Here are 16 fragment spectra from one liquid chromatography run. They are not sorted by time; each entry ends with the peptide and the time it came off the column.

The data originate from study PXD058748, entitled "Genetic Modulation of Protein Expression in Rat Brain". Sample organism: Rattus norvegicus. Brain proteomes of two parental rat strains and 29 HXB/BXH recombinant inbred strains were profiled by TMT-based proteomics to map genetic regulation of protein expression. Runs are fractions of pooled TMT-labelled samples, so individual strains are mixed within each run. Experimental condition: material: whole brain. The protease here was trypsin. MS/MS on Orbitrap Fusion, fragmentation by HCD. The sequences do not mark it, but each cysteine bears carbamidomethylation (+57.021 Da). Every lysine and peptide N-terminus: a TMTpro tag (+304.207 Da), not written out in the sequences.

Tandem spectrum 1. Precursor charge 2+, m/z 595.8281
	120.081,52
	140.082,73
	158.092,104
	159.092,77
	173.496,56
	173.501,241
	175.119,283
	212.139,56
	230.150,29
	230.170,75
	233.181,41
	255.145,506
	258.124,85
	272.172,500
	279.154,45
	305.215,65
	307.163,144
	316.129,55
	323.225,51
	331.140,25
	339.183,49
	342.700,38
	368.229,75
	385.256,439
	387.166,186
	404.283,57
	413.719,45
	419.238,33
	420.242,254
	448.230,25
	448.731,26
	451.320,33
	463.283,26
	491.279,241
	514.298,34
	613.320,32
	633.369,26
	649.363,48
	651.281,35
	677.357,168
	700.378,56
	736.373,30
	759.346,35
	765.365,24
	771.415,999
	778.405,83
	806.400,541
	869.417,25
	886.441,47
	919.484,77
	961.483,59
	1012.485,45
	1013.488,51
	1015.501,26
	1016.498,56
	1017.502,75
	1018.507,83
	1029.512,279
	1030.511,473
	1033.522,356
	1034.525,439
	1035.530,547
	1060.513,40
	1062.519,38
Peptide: DAWEIPR
Estimated probability: 99%
Other contenders: none
Matched peaks: 158.09 y1-NH3, 159.09 W immonium, 175.12 y1, 255.15 y2-NH3, 258.12 int AW, 272.17 y2, 305.22 tag ion, 316.13 int WE, 368.23 y3-NH3, 385.26 y3, 387.17 int AWE, 420.24 b1, 463.28 a2, 491.28 b2, 514.30 y4, 649.36 a3, 677.36 b3, 700.38 y5, 771.42 y6, 778.41 a4, 806.40 b4, 919.48 b5
Retention time: 43.5 min

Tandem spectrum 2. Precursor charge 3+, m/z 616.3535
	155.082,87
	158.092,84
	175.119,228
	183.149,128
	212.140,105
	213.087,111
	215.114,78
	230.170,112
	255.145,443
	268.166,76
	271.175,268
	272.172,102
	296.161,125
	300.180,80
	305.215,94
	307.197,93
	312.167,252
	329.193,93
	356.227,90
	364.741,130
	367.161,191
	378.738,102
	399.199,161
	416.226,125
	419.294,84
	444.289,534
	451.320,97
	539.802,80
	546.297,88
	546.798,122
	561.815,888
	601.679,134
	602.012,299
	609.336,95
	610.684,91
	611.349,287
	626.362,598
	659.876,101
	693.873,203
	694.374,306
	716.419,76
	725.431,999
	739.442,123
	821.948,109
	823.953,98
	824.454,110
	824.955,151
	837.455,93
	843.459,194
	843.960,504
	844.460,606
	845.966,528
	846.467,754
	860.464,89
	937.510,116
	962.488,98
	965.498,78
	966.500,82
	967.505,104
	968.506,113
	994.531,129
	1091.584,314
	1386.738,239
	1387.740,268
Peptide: RPPTPGPDVPISGPR
Estimated probability: 99%
Other contenders: none
Matched peaks: 155.08 int PG, 158.09 y1-NH3, 175.12 y1, 213.09 int PD, 255.15 y2-NH3, 271.18 b2-NH3++, 272.17 y2, 296.16 int PPT, 305.22 tag ion, 312.17 y3-NH3, 329.19 y3, 367.16 int PGPD, 378.74 b4++, 399.20 y4-NH3, 416.23 y4, 546.30 y11++, 561.82 b8++, 609.34 y6-NH3, 610.68 precursor-NH3+++, 611.35 b9++, 626.36 y6, 659.88 b10++, 693.87 y14++, 694.37 y14++ M+1, 716.42 b11++, 725.43 y7, 739.44 b4-NH3, 937.51 y9, 994.53 y10, 1091.58 y11, 1386.74 y14, 1387.74 y14 M+1
Retention time: 32.6 min

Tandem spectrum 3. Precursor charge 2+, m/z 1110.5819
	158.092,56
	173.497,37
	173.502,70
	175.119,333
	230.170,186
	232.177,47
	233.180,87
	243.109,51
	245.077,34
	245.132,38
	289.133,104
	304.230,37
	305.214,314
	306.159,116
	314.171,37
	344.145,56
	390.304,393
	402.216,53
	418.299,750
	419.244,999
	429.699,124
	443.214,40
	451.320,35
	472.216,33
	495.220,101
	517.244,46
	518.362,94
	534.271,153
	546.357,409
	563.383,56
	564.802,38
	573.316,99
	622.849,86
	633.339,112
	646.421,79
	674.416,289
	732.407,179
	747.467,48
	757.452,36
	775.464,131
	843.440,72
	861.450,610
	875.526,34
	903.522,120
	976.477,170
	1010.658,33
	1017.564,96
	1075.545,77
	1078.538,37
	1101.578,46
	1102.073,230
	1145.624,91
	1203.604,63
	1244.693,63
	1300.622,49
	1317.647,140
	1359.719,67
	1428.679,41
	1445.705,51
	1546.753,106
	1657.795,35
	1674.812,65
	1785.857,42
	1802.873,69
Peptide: LQQTQNQVDEVVDIMR
Estimated probability: 99%
Other contenders: none
Matched peaks: 158.09 y1-NH3, 175.12 y1, 243.11 int QN, 245.08 int DE, 245.13 int IM, 289.13 y2-NH3, 305.21 tag ion, 306.16 y2, 314.17 int VVD, 344.15 int VDE, 390.30 a1, 402.22 y3-NH3, 418.30 b1, 419.24 y3, 443.21 int VDEV, 472.22 int QTQN, 517.24 y4-NH3, 518.36 a2, 534.27 y4, 546.36 b2, 633.34 y5, 646.42 a3, 674.42 b3, 732.41 y6, 747.47 a4, 757.45 b4-H2O, 775.46 b4, 843.44 y7-H2O, 861.45 y7, 875.53 a5, 903.52 b5, 976.48 y8, 1017.56 b6, 1075.55 y9, 1101.58 precursor-H2O++, 1102.07 precursor-NH3++, 1145.62 b7, 1203.60 y10, 1244.69 b8, 1300.62 y11-NH3, 1317.65 y11, 1359.72 b9, 1428.68 y12-NH3, 1445.71 y12, 1546.75 y13, 1657.80 y14-NH3, 1674.81 y14, 1785.86 y15-NH3, 1802.87 y15
Retention time: 81.6 min

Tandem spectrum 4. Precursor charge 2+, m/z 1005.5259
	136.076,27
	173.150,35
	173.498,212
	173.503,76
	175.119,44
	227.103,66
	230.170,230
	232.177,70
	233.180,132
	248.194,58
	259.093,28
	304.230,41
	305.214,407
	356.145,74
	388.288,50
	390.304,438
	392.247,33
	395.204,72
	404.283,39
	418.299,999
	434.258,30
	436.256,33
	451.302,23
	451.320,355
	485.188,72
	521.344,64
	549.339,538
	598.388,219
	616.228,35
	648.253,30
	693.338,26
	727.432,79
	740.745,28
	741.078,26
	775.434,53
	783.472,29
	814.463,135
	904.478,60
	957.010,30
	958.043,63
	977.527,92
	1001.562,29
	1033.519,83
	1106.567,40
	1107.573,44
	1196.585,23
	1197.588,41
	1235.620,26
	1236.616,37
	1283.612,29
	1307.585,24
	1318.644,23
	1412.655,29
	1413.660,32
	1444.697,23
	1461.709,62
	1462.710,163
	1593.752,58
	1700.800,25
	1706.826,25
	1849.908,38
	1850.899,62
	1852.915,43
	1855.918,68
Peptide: IMPEEEYSEFK
Estimated probability: 99%
Other contenders: none
Matched peaks: 136.08 Y immonium, 227.10 int PE, 259.09 int EE, 305.21 tag ion, 356.15 int PEE, 390.30 a1, 418.30 b1, 451.32 y1, 485.19 int PEEE, 521.34 a2, 549.34 b2, 598.39 y2, 648.25 int PEEEY, 727.43 y3, 775.43 b4, 814.46 y4, 904.48 b5, 977.53 y5, 1033.52 b6, 1106.57 y6, 1107.57 y6 M+1, 1196.59 b7, 1235.62 y7, 1236.62 y7 M+1, 1283.61 b8, 1412.66 b9, 1413.66 b9 M+1, 1461.71 y9
Retention time: 65.8 min

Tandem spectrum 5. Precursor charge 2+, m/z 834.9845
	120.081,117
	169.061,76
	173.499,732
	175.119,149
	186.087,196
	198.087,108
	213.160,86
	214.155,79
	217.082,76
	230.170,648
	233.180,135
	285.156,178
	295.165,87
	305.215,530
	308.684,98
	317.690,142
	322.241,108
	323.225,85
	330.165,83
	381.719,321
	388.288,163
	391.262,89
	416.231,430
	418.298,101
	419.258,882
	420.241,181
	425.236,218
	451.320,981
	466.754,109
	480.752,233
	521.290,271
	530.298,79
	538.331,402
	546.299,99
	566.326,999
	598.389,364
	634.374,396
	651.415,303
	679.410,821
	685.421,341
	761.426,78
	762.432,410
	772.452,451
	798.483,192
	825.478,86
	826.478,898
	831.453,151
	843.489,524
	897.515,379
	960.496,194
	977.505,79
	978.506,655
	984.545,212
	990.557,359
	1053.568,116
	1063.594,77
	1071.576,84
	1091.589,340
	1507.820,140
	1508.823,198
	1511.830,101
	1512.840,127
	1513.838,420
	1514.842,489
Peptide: NFLFASSFK
Estimated probability: 99%
Other contenders: none
Matched peaks: 120.08 F immonium, 305.22 tag ion, 391.26 a1, 419.26 b1, 451.32 y1, 538.33 a2, 566.33 b2, 598.39 y2, 651.42 a3, 679.41 b3, 685.42 y3, 772.45 y4, 798.48 a4, 825.48 y5-H2O, 826.48 b4, 843.49 y5, 897.52 b5, 984.55 b6, 990.56 y6, 1053.57 b7-H2O, 1071.58 b7
Retention time: 85.3 min

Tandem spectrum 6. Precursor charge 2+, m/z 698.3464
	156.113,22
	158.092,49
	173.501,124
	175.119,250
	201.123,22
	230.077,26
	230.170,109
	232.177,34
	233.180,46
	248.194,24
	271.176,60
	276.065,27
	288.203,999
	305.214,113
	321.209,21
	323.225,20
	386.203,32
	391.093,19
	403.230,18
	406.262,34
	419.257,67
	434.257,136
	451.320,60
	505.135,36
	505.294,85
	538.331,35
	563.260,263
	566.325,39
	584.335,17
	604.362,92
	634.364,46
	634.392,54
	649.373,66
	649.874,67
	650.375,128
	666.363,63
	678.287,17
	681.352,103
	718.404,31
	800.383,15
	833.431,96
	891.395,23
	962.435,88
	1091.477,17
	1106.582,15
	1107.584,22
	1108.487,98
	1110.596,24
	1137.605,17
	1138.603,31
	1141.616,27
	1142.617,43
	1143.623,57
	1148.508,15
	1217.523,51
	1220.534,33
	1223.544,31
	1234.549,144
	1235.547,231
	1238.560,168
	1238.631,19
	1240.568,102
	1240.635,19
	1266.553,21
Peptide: EAVNDCDIR
Estimated probability: 99%
Other contenders: none
Matched peaks: 158.09 y1-NH3, 175.12 y1, 230.08 int ND, 271.18 y2-NH3, 276.07 int DC, 288.20 y2, 305.21 tag ion, 386.20 y3-NH3, 391.09 int DCD, 403.23 y3, 406.26 a1, 434.26 b1, 505.14 int NDCD, 505.29 b2, 563.26 y4, 604.36 b3, 678.29 y5, 718.40 b4, 833.43 b5, 891.40 y7, 962.44 y8, 1108.49 b7
Retention time: 17.4 min

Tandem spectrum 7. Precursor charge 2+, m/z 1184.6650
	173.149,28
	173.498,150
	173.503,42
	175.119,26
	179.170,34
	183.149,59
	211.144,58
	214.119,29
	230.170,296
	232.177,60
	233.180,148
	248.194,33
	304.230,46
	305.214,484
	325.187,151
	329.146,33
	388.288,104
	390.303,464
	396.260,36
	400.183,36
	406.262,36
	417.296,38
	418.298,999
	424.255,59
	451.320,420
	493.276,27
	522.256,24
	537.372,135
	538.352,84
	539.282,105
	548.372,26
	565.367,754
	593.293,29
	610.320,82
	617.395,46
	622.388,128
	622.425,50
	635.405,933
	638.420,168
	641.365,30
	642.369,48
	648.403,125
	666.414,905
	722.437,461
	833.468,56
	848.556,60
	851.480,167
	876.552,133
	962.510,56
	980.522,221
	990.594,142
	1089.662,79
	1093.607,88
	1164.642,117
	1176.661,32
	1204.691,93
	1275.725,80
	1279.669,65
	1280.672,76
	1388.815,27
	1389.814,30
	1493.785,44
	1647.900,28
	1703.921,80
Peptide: LFTPLNVDAIEESPSK
Estimated probability: 99%
Other contenders: none
Matched peaks: 183.15 int PL-CO, 211.14 int PL, 214.12 int NV, 305.21 tag ion, 325.19 int PLN, 329.15 int NVD, 390.30 a1, 400.18 int NVDA, 418.30 b1, 424.26 int PLNV, 451.32 y1, 537.37 a2, 538.35 y2, 539.28 int PLNVD, 565.37 b2, 610.32 int PLNVDA, 617.40 y3-H2O, 635.41 y3, 638.42 a3, 648.40 b3-H2O, 666.41 b3, 722.44 y4, 833.47 y5-H2O, 848.56 a5, 851.48 y5, 876.55 b5, 962.51 y6-H2O, 980.52 y6, 990.59 b6, 1089.66 b7, 1093.61 y7, 1164.64 y8, 1204.69 b8, 1275.73 b9, 1279.67 y9, 1280.67 y9 M+1, 1388.82 b10, 1389.81 b10 M+1
Retention time: 90.8 min

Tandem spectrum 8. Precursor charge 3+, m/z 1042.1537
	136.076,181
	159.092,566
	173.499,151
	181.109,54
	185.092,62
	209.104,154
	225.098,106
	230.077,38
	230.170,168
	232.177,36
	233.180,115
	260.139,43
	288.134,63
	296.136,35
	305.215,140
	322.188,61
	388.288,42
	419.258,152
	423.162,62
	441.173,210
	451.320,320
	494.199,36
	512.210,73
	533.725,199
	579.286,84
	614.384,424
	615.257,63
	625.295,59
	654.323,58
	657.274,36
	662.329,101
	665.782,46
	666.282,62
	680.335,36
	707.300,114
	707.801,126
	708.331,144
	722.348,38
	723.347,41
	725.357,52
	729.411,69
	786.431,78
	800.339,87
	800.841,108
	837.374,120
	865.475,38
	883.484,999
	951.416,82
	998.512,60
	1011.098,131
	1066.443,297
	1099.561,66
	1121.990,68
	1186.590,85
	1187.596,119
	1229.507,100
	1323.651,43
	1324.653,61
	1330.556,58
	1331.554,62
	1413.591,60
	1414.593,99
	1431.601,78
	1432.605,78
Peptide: NCEENDYTTWLAHSTDPGDYK
Estimated probability: 99%
Other contenders: none
Matched peaks: 136.08 Y immonium, 159.09 W immonium, 181.11 int AH-CO, 209.10 int AH, 225.10 int HS, 230.08 int ND, 260.14 int TW-CO, 288.13 int TW, 296.14 int AHS, 305.22 tag ion, 322.19 int LAH, 419.26 b1, 441.17 int HSTD, 451.32 y1, 579.29 b2, 614.38 y2, 662.33 y9++, 680.34 a3, 708.33 b3, 729.41 y3, 786.43 y4, 837.37 b4, 865.48 y5-H2O, 883.48 y5, 951.42 b5, 998.51 y6, 1066.44 b6, 1099.56 y7, 1186.59 y8, 1187.60 y8 M+1, 1229.51 b7, 1323.65 y9, 1324.65 y9 M+1, 1330.56 b8, 1331.55 b8 M+1, 1413.59 b9-H2O, 1414.59 b9-H2O M+1, 1431.60 b9, 1432.61 b9 M+1
Retention time: 65.9 min

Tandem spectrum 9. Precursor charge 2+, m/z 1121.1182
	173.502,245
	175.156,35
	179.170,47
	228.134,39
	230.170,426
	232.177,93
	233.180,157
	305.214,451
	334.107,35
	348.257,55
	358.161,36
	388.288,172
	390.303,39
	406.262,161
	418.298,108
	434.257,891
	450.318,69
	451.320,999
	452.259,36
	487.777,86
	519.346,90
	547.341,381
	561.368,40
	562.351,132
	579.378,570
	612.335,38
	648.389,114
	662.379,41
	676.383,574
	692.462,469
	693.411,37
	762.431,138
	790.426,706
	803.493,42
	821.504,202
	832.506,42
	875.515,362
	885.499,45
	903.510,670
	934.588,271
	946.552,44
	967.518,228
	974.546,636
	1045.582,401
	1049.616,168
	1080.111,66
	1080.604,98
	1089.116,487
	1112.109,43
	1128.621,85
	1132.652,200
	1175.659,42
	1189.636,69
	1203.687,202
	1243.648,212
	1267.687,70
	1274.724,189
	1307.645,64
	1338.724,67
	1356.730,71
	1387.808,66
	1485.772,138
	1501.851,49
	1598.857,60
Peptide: ELENLAAM(ox)DLELQK
Estimated probability: 99%
Other contenders: none
Matched peaks: 228.13 int NL, 305.21 tag ion, 334.11 int AM(ox)D, 358.16 int DLE, 406.26 a1, 434.26 b1, 451.32 y1, 519.35 a2, 547.34 b2, 561.37 y2-H2O, 562.35 y2-NH3, 579.38 y2, 648.39 a3, 676.38 b3, 692.46 y3, 762.43 a4, 790.43 b4, 803.49 y4-H2O, 821.50 y4, 875.52 a5, 885.50 b5-H2O, 903.51 b5, 934.59 y5, 946.55 a6, 974.55 b6, 1045.58 b7, 1049.62 y6, 1089.12 precursor-CH4SO++, 1112.11 precursor-H2O++, 1128.62 b8-CH4SO, 1132.65 y7-CH4SO, 1203.69 y8-CH4SO, 1243.65 b9-CH4SO, 1267.69 y8, 1274.72 y9-CH4SO, 1307.65 b9, 1338.72 y9, 1356.73 b10-CH4SO, 1387.81 y10-CH4SO, 1485.77 b11-CH4SO, 1501.85 y11-CH4SO, 1598.86 b12-CH4SO
Retention time: 83.7 min

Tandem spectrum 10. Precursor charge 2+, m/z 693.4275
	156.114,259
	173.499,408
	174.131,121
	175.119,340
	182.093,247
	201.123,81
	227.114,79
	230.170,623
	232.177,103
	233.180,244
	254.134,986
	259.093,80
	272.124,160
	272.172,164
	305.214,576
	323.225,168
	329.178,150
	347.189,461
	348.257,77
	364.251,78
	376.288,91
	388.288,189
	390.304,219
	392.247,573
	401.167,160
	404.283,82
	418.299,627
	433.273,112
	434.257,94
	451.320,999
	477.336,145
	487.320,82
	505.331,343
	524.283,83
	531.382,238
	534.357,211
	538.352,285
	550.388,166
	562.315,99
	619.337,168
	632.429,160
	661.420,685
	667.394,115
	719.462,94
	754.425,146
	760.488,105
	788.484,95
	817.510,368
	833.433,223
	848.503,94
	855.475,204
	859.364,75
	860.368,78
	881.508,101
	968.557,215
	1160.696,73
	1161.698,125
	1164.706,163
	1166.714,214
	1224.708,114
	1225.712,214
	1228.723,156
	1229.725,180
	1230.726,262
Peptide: LLTSESK
Estimated probability: 99%
Other contenders: none
Matched peaks: 305.21 tag ion, 390.30 a1, 418.30 b1, 451.32 y1, 531.38 b2, 538.35 y2, 632.43 b3, 667.39 y3, 719.46 b4, 754.43 y4, 848.50 b5, 855.48 y5, 968.56 y6
Retention time: 39.1 min

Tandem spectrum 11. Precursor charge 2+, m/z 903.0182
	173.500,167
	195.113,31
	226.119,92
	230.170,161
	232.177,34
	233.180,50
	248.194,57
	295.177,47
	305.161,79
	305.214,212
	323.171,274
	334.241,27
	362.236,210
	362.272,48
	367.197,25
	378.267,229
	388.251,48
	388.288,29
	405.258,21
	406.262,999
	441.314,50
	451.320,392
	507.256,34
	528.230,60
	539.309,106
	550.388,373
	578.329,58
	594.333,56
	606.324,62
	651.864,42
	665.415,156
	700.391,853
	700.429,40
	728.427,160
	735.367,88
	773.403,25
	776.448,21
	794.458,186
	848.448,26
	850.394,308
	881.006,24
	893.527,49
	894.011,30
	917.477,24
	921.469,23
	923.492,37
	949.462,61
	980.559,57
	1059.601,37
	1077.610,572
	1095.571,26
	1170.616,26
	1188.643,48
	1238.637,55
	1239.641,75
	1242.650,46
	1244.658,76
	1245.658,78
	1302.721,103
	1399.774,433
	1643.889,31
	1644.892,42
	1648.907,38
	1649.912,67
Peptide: TPPQPSVEDVK
Estimated probability: 99%
Other contenders: none
Matched peaks: 195.11 int PP, 226.12 int PQ, 305.21 tag ion, 323.17 int PPQ, 378.27 a1, 406.26 b1, 451.32 y1, 507.26 int PPQPS, 528.23 int PSVED, 539.31 y7++, 550.39 y2, 594.33 y8-H2O++, 606.32 int PPQPSV, 651.86 y9++, 665.42 y3, 700.39 y10++, 700.43 a4, 728.43 b4, 776.45 y4-H2O, 794.46 y4, 893.53 y5, 894.01 precursor-H2O++, 980.56 y6, 1059.60 y7-H2O, 1077.61 y7, 1188.64 y8-NH3, 1302.72 y9, 1399.77 y10
Retention time: 38.2 min

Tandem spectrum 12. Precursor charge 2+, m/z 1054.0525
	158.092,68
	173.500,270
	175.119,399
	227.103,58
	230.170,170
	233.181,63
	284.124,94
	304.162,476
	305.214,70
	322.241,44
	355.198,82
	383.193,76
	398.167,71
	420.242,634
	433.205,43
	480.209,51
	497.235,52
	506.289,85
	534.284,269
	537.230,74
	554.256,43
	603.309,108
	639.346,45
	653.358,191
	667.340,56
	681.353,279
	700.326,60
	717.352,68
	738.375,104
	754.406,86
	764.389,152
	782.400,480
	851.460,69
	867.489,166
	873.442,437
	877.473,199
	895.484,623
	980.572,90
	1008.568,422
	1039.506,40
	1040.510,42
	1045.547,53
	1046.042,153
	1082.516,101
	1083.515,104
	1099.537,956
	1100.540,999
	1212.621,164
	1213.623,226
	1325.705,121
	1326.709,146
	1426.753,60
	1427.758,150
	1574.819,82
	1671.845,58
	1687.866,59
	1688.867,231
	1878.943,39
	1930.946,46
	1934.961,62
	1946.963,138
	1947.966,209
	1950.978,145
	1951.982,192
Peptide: DNFTLIPEGVNGIEER
Estimated probability: 99%
Other contenders: none
Matched peaks: 158.09 y1-NH3, 175.12 y1, 227.10 int PE, 284.12 int PEG, 304.16 y2, 305.21 tag ion, 383.19 int PEGV, 420.24 b1, 433.21 y3, 497.24 int PEGVN, 506.29 a2, 534.28 b2, 554.26 int PEGVNG, 603.31 y5, 653.36 a3, 681.35 b3, 700.33 y6-NH3, 717.35 y6, 754.41 a4, 764.39 b4-H2O, 782.40 b4, 867.49 a5, 873.44 y8, 877.47 b5-H2O, 895.48 b5, 980.57 a6, 1008.57 b6, 1045.55 precursor-NH3++, 1082.52 y10-NH3, 1083.52 y10-NH3 M+1, 1099.54 y10, 1100.54 y10 M+1, 1212.62 y11, 1213.62 y11 M+1, 1325.71 y12, 1326.71 y12 M+1, 1426.75 y13, 1687.87 y15
Retention time: 76.4 min

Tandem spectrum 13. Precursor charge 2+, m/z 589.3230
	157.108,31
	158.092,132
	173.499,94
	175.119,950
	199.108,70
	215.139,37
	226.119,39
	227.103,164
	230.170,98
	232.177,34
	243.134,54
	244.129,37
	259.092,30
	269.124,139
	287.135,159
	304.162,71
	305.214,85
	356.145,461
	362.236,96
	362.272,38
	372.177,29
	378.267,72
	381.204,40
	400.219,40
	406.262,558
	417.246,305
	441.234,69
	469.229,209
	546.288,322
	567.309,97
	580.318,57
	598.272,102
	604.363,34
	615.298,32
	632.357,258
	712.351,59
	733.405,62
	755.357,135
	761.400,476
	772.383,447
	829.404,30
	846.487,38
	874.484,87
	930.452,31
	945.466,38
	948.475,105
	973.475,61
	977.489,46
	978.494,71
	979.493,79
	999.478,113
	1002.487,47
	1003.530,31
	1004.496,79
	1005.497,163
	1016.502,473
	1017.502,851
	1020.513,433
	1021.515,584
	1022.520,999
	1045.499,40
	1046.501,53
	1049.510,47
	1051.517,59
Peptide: TPEEIER
Estimated probability: 98%
Other contenders: none
Matched peaks: 157.11 y1-H2O, 158.09 y1-NH3, 175.12 y1, 287.14 y2-NH3, 304.16 y2, 305.21 tag ion, 356.15 int PEE, 372.18 int EEI, 378.27 a1, 400.22 y3-NH3, 406.26 b1, 417.25 y3, 469.23 int PEEI, 546.29 y4, 580.32 precursor-H2O++, 598.27 int PEEIE, 604.36 a3, 632.36 b3, 733.41 a4, 755.36 y6-NH3, 761.40 b4, 772.38 y6, 846.49 a5, 874.48 b5, 1003.53 b6
Retention time: 17.6 min

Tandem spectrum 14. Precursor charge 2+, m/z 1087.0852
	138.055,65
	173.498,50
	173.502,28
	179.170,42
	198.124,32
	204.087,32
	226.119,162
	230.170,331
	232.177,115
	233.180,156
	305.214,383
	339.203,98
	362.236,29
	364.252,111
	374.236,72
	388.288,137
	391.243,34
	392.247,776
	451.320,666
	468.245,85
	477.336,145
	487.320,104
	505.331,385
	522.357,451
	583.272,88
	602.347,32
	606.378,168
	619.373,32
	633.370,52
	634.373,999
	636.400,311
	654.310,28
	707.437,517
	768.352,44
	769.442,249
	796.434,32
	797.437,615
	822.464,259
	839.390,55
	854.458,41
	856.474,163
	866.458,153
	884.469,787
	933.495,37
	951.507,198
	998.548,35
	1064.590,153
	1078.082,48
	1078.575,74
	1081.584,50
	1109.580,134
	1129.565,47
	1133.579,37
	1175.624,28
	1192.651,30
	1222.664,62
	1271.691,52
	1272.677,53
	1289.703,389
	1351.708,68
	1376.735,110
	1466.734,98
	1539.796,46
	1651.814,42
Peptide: SIEYSPQLEDANAK
Estimated probability: 99%
Other contenders: none
Matched peaks: 198.12 int PQ-CO, 226.12 int PQ, 305.21 tag ion, 339.20 int PQL, 364.25 a1, 392.25 b1, 451.32 y1, 468.25 int PQLE, 477.34 a2, 487.32 b2-H2O, 505.33 b2, 522.36 y2, 583.27 int PQLED, 606.38 a3, 619.37 y3-NH3, 634.37 b3, 636.40 y3, 654.31 int PQLEDA, 707.44 y4, 769.44 a4, 797.44 b4, 822.46 y5, 856.47 a5, 866.46 b5-H2O, 884.47 b5, 933.50 y6-H2O, 951.51 y6, 1064.59 y7, 1078.08 precursor-H2O++, 1078.58 precursor-NH3++, 1081.58 a7, 1109.58 b7, 1175.62 y8-NH3, 1192.65 y8, 1222.66 b8, 1271.69 y9-H2O, 1272.68 y9-NH3, 1289.70 y9, 1351.71 b9, 1376.74 y10, 1466.73 b10, 1539.80 y11, 1651.81 b12
Retention time: 46.8 min

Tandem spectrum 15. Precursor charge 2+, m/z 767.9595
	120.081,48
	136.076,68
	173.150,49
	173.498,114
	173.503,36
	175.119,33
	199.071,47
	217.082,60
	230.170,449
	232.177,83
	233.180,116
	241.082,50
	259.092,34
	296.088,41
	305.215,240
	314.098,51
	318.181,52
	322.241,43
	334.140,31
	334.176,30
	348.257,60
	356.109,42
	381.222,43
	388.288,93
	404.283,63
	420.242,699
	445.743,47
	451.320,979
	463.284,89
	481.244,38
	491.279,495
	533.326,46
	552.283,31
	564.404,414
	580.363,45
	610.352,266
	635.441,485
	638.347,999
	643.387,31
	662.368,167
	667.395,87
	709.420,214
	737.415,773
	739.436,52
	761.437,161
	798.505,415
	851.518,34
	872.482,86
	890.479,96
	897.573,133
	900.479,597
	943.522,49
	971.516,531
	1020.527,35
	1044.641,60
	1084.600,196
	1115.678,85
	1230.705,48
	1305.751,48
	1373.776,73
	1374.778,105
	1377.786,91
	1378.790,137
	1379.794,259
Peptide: DAFVYAIK
Estimated probability: 99%
Other contenders: none
Matched peaks: 120.08 F immonium, 136.08 Y immonium, 305.22 tag ion, 318.18 int AFV, 334.18 int VYA, 420.24 b1, 451.32 y1, 463.28 a2, 481.24 int AFVY, 491.28 b2, 564.40 y2, 610.35 a3, 635.44 y3, 638.35 b3, 709.42 a4, 737.42 b4, 798.51 y4, 872.48 a5, 897.57 y5, 900.48 b5, 943.52 a6, 971.52 b6, 1044.64 y6, 1084.60 b7, 1115.68 y7
Likely co-fragmented peptide: VEEVEEDSEVLASEK, 3+, precursor 767.40. Ions: 533.33 b2, 580.36 y2, 662.37 b3, 667.40 y3, 761.44 b4, 851.52 y5, 890.48 b5
Retention time: 68.0 min

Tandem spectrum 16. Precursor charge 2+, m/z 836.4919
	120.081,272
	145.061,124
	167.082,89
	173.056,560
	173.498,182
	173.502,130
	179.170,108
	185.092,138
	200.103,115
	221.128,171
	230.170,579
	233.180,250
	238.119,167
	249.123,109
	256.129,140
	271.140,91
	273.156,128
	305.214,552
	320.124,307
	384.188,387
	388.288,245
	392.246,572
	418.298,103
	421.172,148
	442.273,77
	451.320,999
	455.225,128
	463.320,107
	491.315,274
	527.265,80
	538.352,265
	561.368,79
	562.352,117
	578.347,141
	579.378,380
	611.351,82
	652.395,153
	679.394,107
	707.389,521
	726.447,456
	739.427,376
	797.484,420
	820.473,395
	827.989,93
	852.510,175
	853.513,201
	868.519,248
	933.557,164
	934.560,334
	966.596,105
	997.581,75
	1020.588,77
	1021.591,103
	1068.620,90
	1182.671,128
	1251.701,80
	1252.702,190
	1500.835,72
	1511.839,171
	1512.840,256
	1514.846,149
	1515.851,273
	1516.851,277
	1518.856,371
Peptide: SVSELLSNSK
Estimated probability: 99%
Other contenders: none
Matched peaks: 305.21 tag ion, 392.25 b1, 451.32 y1, 463.32 a2, 491.32 b2, 538.35 y2, 578.35 b3, 652.40 y3, 679.39 a4, 707.39 b4, 739.43 y4, 820.47 b5, 852.51 y5, 933.56 b6, 1020.59 b7
Retention time: 57.2 min